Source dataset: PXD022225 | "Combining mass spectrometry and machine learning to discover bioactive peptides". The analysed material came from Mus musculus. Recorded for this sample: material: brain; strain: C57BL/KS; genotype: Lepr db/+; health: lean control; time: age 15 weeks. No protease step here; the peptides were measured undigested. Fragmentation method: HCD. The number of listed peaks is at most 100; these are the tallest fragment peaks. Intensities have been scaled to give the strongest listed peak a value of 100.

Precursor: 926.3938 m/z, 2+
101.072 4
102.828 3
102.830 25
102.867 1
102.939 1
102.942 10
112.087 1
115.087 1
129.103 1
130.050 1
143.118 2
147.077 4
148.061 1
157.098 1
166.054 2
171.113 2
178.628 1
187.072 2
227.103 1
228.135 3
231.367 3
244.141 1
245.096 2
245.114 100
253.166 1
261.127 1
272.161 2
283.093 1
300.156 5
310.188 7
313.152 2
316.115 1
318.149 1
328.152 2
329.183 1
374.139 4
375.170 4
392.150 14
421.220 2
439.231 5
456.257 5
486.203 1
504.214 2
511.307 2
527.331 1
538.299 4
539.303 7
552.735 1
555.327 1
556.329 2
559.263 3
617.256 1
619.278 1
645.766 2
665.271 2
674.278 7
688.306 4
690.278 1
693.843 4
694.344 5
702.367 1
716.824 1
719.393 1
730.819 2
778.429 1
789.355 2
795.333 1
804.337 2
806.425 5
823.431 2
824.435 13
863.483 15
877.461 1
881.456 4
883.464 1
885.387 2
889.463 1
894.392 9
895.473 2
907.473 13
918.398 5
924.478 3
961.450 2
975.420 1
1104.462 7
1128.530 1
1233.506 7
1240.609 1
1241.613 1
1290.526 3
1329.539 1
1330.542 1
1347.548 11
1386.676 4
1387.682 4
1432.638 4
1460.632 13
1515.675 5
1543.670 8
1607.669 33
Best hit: RSWEETEGEEGGLM(+15.99)PE (prob. 99%)
Formula: C76H114N20O32S | Precursor mass error: +5.5 ppm | Intensity explained: 58% | Protein: Pro-thyrotropin-releasing hormone (Trh, Q62361) | Protein positions: 185-200 | Species: Mus musculus | Observed mass: 1850.773 Da | Order taken from the database: R1-S2, W3-E4
Identified fragments:
mz,ion
112.087,immonium R-NH3
130.050,y1-H2O
143.118,int(GL-CO)
148.061,y1
171.113,int(GL)
187.072,int(EG)
227.103,y2-H2O
228.135,int(GGL)
244.141,b2
245.096,int(M(+15.99)P)
245.114,y2
261.127,int(LM(+15.99))
316.115,int(EGE)
318.149,int(GLM(+15.99))
328.152,y3-CH4SO
374.139,y3-H2O
375.170,int(GGLM(+15.99))
392.150,y3
552.735,b9(2+)
559.263,b4
617.256,b10(2+)
619.278,y6
645.766,b11(2+)
665.271,b12-H2O(2+)
674.278,b12(2+)
688.306,b5
730.819,b13(2+)
789.355,b6
795.333,b14-H2O(2+)
804.337,b14(2+)
894.392,p-CH4SO(2+)
918.398,b7
975.420,b8
1104.462,b9
1233.506,b10
1290.526,b11
1329.539,b12-H2O
1330.542,b12-H2O iso1
1347.548,b12
1432.638,a13
1460.632,b13
1543.670,b14-CH4SO
1607.669,b14